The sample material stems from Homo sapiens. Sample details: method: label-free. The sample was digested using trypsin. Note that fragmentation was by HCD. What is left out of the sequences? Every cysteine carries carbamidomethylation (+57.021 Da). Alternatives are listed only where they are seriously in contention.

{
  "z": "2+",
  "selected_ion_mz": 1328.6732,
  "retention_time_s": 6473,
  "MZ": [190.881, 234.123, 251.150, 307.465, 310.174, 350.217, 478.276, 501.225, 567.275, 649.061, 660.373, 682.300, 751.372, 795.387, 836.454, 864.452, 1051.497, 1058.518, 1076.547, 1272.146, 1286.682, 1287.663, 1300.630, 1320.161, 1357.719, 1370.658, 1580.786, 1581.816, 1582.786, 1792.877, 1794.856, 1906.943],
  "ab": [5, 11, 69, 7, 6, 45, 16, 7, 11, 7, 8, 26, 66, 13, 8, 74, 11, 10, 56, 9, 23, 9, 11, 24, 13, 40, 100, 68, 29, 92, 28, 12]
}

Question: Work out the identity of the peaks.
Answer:
mz,ion
310.17,y2
567.28,y4
682.30,y5
795.39,y6
1051.50,y8
1370.66,y11
1580.79,y13
1792.88,y15
1272.15,y22++
251.15,b2
350.22,b3
478.28,b4
751.37,b7
864.45,b8
1076.55,b10
1286.68,b12
1357.72,b13
1058.52,b10-H2O
1320.16,precursor-NH3++

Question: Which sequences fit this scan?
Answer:
1. IHVQGTDLPDPIATFQQLDQEYK (prob. 0.90)